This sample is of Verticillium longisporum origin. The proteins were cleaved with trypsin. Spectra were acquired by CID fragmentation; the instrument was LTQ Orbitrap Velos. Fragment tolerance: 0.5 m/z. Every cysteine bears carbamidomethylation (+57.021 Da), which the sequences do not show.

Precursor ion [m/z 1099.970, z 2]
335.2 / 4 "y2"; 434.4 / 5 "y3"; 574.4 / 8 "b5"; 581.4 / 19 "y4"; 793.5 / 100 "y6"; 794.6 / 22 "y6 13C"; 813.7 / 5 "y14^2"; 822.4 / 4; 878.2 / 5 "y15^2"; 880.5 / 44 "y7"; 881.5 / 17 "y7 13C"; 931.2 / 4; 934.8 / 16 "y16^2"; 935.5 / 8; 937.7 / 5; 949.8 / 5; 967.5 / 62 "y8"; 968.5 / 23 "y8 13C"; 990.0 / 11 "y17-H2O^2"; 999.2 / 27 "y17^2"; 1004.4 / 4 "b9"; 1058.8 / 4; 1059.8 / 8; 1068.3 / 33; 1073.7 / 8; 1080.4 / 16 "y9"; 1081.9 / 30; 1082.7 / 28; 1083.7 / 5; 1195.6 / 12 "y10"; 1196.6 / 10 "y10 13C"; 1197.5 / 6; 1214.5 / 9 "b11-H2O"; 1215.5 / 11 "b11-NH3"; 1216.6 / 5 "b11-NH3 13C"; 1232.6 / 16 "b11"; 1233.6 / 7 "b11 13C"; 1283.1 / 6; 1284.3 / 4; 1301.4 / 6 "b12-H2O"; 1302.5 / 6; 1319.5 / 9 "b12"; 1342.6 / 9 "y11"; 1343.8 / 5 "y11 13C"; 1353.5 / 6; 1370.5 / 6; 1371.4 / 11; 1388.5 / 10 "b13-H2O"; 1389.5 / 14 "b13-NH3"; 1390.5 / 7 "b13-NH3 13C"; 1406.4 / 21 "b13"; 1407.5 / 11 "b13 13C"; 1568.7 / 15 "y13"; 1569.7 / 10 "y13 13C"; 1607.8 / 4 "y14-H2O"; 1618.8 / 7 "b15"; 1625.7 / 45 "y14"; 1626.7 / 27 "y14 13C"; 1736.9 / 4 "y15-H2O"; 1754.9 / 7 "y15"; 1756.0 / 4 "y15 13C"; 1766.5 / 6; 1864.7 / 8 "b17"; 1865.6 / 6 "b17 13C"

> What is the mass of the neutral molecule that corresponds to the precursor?
Neutral mass = 2 × (m/z − 1.00728) = 2197.925 Da.

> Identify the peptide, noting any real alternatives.
TTQNEGPEM[+15.9949]DISSPDFVCR (prob. 99%)

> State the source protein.
lytic cellulose monooxygenase (C4-dehydrogenating) (BN1723_004864, A0A0G4N2R7), residues 44 to 62 (not unique: other genes encoding it, 5).

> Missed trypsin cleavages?
No missed sites.

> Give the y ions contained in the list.
y2, y3, y4, y6, y7, y8, y9, y10, y11, y13, y14, y15, y16 and y17.